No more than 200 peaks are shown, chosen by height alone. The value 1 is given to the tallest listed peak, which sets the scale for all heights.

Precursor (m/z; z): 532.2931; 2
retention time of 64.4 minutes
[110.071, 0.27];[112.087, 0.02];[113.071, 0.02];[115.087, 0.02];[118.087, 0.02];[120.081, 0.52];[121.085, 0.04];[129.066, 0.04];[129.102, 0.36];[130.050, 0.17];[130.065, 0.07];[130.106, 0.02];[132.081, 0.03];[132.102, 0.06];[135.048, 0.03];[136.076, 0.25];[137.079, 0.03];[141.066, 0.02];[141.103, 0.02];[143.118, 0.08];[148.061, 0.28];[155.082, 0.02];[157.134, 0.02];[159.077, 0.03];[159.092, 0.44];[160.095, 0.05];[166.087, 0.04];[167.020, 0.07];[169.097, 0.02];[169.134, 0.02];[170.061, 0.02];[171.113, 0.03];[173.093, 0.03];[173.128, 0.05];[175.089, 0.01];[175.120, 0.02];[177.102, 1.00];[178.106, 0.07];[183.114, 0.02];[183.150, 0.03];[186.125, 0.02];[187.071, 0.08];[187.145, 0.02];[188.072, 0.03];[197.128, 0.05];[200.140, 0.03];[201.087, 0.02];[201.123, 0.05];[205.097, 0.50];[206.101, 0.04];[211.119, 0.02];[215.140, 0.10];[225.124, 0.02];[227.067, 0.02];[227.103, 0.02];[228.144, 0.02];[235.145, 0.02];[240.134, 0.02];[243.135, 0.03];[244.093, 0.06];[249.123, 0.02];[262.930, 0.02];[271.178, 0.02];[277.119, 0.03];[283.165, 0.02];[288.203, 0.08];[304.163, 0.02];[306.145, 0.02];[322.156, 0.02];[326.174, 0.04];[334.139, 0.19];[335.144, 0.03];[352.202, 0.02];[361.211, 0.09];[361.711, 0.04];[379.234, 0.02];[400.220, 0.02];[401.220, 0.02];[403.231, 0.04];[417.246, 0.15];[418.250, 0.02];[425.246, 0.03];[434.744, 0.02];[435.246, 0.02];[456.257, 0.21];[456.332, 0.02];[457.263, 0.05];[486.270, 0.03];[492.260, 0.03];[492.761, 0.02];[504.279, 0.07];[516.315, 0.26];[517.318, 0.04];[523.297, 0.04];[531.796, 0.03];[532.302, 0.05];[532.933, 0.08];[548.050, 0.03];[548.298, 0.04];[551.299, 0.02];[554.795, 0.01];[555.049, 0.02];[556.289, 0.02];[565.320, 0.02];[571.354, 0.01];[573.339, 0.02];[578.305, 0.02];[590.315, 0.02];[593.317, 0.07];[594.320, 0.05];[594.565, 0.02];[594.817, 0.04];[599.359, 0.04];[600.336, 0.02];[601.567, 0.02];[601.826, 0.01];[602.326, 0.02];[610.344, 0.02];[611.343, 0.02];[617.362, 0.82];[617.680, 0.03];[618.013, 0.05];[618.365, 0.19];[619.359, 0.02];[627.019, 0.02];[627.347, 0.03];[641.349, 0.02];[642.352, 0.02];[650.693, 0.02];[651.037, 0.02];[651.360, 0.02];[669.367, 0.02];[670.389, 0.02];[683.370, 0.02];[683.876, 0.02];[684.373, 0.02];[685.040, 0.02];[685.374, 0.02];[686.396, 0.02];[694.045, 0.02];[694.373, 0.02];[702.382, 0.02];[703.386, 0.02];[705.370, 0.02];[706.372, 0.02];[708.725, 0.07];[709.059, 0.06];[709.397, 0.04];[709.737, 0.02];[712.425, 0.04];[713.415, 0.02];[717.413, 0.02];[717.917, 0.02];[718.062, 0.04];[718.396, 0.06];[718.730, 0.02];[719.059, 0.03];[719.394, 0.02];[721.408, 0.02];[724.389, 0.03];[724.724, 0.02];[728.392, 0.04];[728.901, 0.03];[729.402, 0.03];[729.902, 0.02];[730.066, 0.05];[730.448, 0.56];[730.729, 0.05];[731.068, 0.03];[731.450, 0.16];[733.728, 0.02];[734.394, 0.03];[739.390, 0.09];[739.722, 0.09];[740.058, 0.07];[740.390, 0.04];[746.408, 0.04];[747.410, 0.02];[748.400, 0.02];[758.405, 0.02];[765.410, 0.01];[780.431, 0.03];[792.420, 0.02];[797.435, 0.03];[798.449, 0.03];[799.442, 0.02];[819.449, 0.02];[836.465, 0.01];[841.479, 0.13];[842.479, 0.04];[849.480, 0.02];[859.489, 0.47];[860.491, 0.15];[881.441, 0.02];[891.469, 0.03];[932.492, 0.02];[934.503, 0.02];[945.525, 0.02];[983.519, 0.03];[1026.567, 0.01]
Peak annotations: Imm-R-NH3 (112.087); Imm-F (120.081); Imm-F M+1 (121.085); y1 (132.102); int. TV-CO (173.128); a2 (177.102); a2 M+1 (178.106); int. TV-H2O (183.114); int. LT-CO (187.145); int. LT-H2O (197.128); int. TV (201.123); b2 (205.097); b2 M+1 (206.101); int. LT (215.140); int. EL-H2O (225.124); int. EL (243.135); int. FE-CO (249.123); y2-NH3 (271.178); int. FE (277.119); y2 (288.203); a3 (306.145); b3 (334.139); b3 M+1 (335.144); y3-NH3 (400.220); y3 (417.246); y3 M+1 (418.250); int. TVER (486.270); y4 (516.315); y4 M+1 (517.318); y5-NH3 (600.336); y5 (617.362); y5 M+1 (618.365); y6-NH3 (713.415); y6 (730.448); y6 M+1 (731.450); y7-H2O (841.479); y7-H2O M+1 (842.479); y7 (859.489); y7 M+1 (860.491); b8 (932.492)
Suggested sequence: GFELTVERL (99%)
Elemental formula: C48H78N12O15; Matched intensity: 49%; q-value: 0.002; From protein: Cytosolic purine 5'-nucleotidase (NT5C2, P49902); Position in protein: 69-77; Taxon: Homo sapiens

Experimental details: Species in the dataset: Escherichia coli and Homo sapiens. Conditions of this sample: strain: A549; material: cells. Protease digestion: not performed. Instrument and fragmentation method: Orbitrap Exploris 480, HCD.